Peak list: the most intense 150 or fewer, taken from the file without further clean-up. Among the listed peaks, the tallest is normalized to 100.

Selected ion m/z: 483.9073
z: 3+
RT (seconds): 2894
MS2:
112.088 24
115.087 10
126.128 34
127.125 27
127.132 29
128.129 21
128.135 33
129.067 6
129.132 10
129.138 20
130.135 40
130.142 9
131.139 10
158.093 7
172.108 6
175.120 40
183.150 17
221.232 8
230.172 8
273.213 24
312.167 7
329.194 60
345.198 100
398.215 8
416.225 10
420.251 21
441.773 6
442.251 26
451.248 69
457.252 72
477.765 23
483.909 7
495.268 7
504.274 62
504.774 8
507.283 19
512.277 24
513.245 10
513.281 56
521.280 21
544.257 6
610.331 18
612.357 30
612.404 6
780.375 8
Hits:
  [+229.1629]-DPLGARDS[+79.9663]PGR - 99%
Mass error: +1.7 ppm | Intensity explained: 75% | From protein: IQ motif and SEC7 domain-containing protein 2 (Iqsec2, Q5DU25) | Protein's organism: Mus musculus | Residues the ladder does not order: L3-G4, A5-R6, P9-G10
Peak annotations:
  112.088 immonium R-NH3
  126.128 tag reporter
  127.125 tag reporter
  127.132 tag reporter
  128.129 tag reporter
  128.135 tag reporter
  129.067 int. GA
  129.132 tag reporter
  129.138 tag reporter
  130.135 tag reporter
  130.142 tag reporter
  131.139 tag reporter
  158.093 y1-NH3+
  175.120 y1+
  230.172 tag ion
  312.167 y3-NH3+
  329.194 y3+
  345.198 b1+
  398.215 y4-H3PO4+
  420.251 b6++
  442.251 b2+
  451.248 precursor-H3PO4+++
  477.765 b7++
  483.909 precursor+++
  504.274 y10-H3PO4++
  504.774 y10-H3PO4++ isotope
  512.277 b8-H3PO4++
  513.245 y5-H3PO4+
  544.257 y10-H2O++
  610.331 int. PLGARD
  612.357 b4+

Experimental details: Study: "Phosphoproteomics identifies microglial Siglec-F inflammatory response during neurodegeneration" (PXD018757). The sample was taken from Mus musculus. Conditions of this sample: method: TMT labelled, phosphopeptide enrichment, LC-MS/MS. The protein sample was treated with trypsin for digestion. Dissociation method: HCD.